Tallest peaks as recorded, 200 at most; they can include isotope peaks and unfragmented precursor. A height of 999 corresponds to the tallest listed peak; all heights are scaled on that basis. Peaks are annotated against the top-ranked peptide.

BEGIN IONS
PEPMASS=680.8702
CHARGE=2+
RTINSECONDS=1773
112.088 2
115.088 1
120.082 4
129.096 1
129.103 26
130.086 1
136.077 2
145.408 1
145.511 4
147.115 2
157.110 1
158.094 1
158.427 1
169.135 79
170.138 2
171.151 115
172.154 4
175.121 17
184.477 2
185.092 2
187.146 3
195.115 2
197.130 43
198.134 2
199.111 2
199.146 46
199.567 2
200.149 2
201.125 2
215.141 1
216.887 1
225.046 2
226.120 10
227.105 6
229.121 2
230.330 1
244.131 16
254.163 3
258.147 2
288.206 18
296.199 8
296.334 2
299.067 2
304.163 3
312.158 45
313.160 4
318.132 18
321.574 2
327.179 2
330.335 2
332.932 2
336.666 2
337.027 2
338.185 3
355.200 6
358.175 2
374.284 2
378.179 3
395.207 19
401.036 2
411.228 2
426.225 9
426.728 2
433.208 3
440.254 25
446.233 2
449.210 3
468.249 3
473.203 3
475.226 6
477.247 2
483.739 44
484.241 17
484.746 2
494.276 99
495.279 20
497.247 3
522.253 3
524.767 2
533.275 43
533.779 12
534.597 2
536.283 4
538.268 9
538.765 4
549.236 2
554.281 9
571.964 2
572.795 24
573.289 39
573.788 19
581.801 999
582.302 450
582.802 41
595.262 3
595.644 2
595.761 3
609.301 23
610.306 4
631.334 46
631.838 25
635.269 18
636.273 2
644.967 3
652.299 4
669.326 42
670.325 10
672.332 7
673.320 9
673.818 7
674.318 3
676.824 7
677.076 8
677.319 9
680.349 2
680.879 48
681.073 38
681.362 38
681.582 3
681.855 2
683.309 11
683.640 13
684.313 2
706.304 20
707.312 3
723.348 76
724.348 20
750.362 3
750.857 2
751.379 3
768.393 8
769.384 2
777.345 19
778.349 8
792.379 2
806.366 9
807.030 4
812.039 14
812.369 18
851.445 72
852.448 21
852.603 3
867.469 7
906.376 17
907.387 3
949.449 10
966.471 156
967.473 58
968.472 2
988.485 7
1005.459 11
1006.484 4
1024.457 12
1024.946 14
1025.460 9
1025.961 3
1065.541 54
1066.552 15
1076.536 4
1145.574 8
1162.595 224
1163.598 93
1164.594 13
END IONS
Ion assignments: 175.12 [y1] | 338.19 [y2] | 395.21 [y3] | 494.28 [y4] | 609.30 [y5] | 723.35 [y6] | 851.45 [y7] | 426.23 [y7 2+] | 966.47 [y8] | 483.74 [y8 2+] | 1065.54 [y9] | 533.28 [y9 2+] | 1162.60 [y10] | 581.80 [y10 2+] | 631.33 [y11 2+] | 199.15 [b2] | 296.20 [b3] | 867.47 [b8] | 157.11 [y1-H2O] | 158.09 [y1-NH3] | 378.18 [y3-NH3] | 477.25 [y4-NH3] | 949.45 [y8-NH3] | 475.23 [y8-NH3 2+] | 1145.57 [y10-NH3] | 572.80 [y10-H2O 2+] | 573.29 [y10-NH3 2+] | 171.15 [a2] | 169.14 [VP-CO internal] | 197.13 [VP internal] | 244.13 [DK internal] | 312.16 [PVD internal] | 358.18 [DKN internal] | 411.23 [VPVD internal] | 440.25 [PVDK internal] | 473.20 [DKND internal] | 669.33 [PVDKND internal] | 112.09 [Imm-R-NH3] | 136.08 [Imm-Y] | 170.14 [VP-CO internal isotope] | 172.15 [a2 isotope] | 198.13 [VP internal isotope] | 200.15 [b2 isotope] | 313.16 [PVD internal isotope] | 426.73 [y7 2+ isotope] | 484.24 [y8 2+ isotope] | 484.75 [y8 2+ 2nd isotope] | 495.28 [y4 isotope] | 533.78 [y9 2+ isotope] | 573.79 [y10-NH3 2+ isotope] | 582.30 [y10 2+ isotope] | 582.80 [y10 2+ 2nd isotope] | 610.31 [y5 isotope] | 631.84 [y11 2+ isotope] | 670.33 [PVDKND internal isotope] | 724.35 [y6 isotope] | 852.45 [y7 isotope] | 967.47 [y8 isotope] | 968.47 [y8 2nd isotope] | 1066.55 [y9 isotope] | 1163.60 [y10 isotope] | 1164.59 [y10 2nd isotope]
Ranked matches:
- VVPVDKNDVGYR, almost certain, 99%
Mods: none | Formula: C60H97N17O19 | Calculated mass: 1359.7147 Da | Precursor mass error: +8.2 ppm | Bond coverage: 11 of 11 | From protein: Histone PARylation factor 1 (HPF1, Q9NWY4) | Location: 228-239 | Taxon: Homo sapiens | Precursor neutral mass: 1359.726 Da | Order not shown by the fragments: none

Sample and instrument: Species sampled: Homo sapiens. Peptides were fragmented with HCD.